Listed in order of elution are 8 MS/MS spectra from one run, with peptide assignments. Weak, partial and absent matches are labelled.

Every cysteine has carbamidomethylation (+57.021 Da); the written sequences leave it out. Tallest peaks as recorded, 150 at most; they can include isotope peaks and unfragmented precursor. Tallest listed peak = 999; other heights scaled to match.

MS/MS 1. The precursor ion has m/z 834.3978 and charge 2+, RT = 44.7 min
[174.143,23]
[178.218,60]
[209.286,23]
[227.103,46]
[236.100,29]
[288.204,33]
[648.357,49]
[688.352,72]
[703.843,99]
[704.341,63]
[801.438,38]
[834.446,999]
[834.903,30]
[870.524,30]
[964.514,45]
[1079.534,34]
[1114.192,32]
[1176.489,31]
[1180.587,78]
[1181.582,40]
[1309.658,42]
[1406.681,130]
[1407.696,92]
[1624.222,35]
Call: FNPETDYLT[-18.0106]GTDGKK
Est. probability: 0.10
Could also be: FNPETDYLTGT[-18.0106]DGKK [0.10]; FNPETDYLTGTD[-18.0106]GKK [0.10]; another sequence or form [0.70]
Positional isomers that this scan does not fully resolve.
Peak identities, taking the likeliest candidate: 227.103 [internal-PE]; 688.352 [y7]; 703.843 [y13^2]; 704.341 [y13^2 13C]; 801.438 [y8]; 964.514 [y9]; 1079.534 [y10]; 1180.587 [y11]; 1181.582 [y11 13C]; 1406.681 [y13]; 1407.696 [y13 13C]

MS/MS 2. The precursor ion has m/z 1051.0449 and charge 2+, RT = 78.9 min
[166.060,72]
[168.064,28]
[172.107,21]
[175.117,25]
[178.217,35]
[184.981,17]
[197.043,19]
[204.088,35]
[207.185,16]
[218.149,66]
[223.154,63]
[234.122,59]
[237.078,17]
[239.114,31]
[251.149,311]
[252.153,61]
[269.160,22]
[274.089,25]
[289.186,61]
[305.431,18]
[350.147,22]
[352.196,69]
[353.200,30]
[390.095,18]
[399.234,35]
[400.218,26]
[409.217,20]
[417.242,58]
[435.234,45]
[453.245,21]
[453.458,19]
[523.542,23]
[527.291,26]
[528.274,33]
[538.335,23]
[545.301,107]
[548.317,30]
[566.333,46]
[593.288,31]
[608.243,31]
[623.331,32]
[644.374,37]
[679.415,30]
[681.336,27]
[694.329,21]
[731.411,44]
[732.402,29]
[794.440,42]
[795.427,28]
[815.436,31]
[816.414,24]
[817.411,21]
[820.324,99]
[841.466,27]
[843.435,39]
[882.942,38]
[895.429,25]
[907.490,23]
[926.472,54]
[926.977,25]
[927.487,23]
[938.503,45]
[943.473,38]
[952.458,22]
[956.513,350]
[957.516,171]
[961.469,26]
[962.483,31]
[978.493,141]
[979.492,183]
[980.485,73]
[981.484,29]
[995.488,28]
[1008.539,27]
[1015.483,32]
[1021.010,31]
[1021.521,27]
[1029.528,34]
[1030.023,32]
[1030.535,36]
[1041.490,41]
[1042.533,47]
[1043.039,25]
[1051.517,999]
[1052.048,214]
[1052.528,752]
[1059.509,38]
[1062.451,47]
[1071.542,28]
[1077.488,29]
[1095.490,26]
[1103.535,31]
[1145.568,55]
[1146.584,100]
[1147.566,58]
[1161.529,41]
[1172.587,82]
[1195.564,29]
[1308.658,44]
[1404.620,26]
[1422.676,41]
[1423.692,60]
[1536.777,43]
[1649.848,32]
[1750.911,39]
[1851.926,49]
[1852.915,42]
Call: LHTTLLDITDPQSVQQAAK with a sodium ion in place of a proton (+21.982 Da) (unlocalised)
Est. probability: 0.90
Peak identities: 218.149 [y2]; 223.154 [a2]; 239.114 [internal-HT]; 251.149 [b2]; 252.153 [b2 13C]; 289.186 [y3]; 352.196 [b3]; 353.200 [b3 13C]; 399.234 [y4-18]; 400.218 [y4-17]; 417.242 [y4]; 435.234 [b4-18]; 453.245 [b4]; 528.274 [y5-17]; 538.335 [a5]; 545.301 [y5]; 548.317 [b5-18]; 566.333 [b5]; 644.374 [y6]; 679.415 [b6]; 731.411 [y7]; 816.414 [b7]; 817.411 [b7 13C]; 938.503 [y9-18]; 956.513 [y9]; 957.516 [y9 13C]; 1042.533 [p-17^2]; 1043.039 [p-17^2 13C]; 1071.542 [y10]; 1145.568 [b10]; 1172.587 [y11]; 1422.676 [y13]; 1423.692 [y13 13C]

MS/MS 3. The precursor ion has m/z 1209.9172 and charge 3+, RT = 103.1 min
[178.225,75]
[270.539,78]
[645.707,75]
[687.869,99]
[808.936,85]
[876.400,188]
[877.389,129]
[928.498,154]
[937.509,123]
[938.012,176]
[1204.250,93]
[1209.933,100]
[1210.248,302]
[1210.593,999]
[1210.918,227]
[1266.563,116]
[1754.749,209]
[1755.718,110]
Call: LLRPSLAELHDELEKEPFEDGFAN[+0.9840]GEESTPTR
Est. probability: 0.40
Could also be: another sequence or form [0.60]
Peak identities: 687.869 [b12^2]; 808.936 [b14^2]; 876.400 [y8]; 928.498 [b16-18^2]; 937.509 [b16^2]; 938.012 [b16^2 13C]; 1204.250 [p-17^3]; 1266.563 [y12]; 1754.749 [y16]

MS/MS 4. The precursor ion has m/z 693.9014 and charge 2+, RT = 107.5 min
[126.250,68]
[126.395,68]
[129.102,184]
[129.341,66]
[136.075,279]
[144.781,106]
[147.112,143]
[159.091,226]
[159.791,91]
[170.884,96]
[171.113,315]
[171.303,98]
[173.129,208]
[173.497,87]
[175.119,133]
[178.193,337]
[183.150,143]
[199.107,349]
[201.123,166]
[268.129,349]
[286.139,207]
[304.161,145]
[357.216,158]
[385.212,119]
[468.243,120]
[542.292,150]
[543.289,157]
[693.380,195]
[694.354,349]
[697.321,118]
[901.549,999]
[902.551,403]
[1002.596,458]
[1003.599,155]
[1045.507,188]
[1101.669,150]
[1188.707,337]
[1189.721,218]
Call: PTSVTPGLFQVLK
Est. probability: 0.90
Peak identities: 129.102 [y1-18]; 147.112 [y1]; 171.113 [a2]; 173.129 [internal-VT-28]; 199.107 [b2]; 201.123 [internal-VT]; 268.129 [b3-18]; 286.139 [b3]; 385.212 [b4]; 468.243 [b5-18]; 543.289 [internal-PGLFQ]; 901.549 [y8]; 902.551 [y8 13C]; 1002.596 [y9]; 1003.599 [y9 13C]; 1101.669 [y10]; 1188.707 [y11]

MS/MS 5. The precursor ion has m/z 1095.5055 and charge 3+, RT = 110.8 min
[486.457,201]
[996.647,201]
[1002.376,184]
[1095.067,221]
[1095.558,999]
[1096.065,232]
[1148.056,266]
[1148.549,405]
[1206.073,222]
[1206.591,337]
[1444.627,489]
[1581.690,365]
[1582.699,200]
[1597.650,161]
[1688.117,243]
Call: no reliable match

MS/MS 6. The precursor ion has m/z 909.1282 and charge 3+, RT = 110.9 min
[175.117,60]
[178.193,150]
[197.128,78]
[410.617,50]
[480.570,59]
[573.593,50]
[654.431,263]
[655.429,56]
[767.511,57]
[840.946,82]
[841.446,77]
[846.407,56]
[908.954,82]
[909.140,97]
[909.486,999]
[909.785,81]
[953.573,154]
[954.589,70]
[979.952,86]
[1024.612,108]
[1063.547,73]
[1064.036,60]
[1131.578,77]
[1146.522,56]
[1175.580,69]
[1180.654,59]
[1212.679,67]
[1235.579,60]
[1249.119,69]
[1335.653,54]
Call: KTFSHELSDFGLESTAGEIPVVAIR + a sodium ion in place of a proton (+21.982 Da) (site open)
Est. probability: 0.40
Could also be: another sequence or form [0.60]
Peak identities: 175.117 [y1]; 197.128 [internal-PV]; 654.431 [y6]; 655.429 [y6 13C]; 767.511 [y7]; 840.946 [y16^2]; 841.446 [y16^2 13C]; 953.573 [y9]; 979.952 [b18^2]; 1024.612 [y10]; 1131.578 [y21^2]; 1175.580 [b22-17^2]; 1212.679 [y12]

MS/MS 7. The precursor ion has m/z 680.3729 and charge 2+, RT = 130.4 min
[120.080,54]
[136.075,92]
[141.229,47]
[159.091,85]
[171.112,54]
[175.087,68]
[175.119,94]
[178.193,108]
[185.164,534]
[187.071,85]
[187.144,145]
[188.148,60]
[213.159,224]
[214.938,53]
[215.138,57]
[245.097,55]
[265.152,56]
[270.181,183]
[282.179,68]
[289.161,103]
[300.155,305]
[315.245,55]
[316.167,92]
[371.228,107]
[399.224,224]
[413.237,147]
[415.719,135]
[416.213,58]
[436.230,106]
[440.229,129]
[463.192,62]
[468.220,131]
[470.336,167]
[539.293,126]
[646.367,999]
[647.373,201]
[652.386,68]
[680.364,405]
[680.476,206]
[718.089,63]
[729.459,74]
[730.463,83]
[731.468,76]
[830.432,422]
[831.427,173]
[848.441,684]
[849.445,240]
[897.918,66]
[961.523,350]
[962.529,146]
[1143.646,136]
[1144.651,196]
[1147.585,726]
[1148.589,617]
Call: VLGELW[+15.9949]PLFGGR
Est. probability: 0.75
Could also be: another sequence or form [0.25]
Peak identities: 120.080 [F immonium]; 159.091 [W immonium]; 171.112 [internal-LG]; 175.119 [y1]; 185.164 [a2]; 187.071 [internal-GE]; 213.159 [b2]; 270.181 [b3]; 289.161 [y3]; 300.155 [internal-LGE]; 316.167 [internal-LW[+15.9949]]; 371.228 [a4]; 399.224 [b4]; 413.237 [internal-LGEL]; 416.213 [y7-17^2]; 436.230 [y4]; 646.367 [y6]; 647.373 [y6 13C]; 848.441 [y7]; 849.445 [y7 13C]; 961.523 [y8]; 962.529 [y8 13C]; 1147.585 [y10]; 1148.589 [y10 13C]

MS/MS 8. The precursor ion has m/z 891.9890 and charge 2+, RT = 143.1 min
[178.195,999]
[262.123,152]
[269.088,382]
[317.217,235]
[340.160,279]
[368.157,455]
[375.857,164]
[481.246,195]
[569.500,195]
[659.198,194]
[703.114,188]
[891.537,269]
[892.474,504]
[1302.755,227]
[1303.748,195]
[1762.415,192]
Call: N[-17.0265]NGVLFENQLLQIGLK
Est. probability: 0.20
Could also be: NN[-17.0265]GVLFENQLLQIGLK [0.20]; another sequence or form [0.60]
Positional isomers that this scan does not fully resolve.
Peak identities, taking the likeliest candidate: 269.088 [b3]; 317.217 [y3]; 340.160 [a4]; 368.157 [b4]; 481.246 [b5]; 1302.755 [y11]; 1303.748 [y11 13C]

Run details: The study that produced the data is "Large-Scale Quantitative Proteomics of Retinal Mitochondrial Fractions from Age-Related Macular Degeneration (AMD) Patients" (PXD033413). Sample origin: Homo sapiens. Sample conditions: material: retinal pigment epithelium, organelle-enriched fraction; clinical group: no AMD (Minnesota Grading System stage 1). Enzyme used for proteolysis: trypsin. Measurements were performed with Orbitrap Fusion Lumos as the instrument.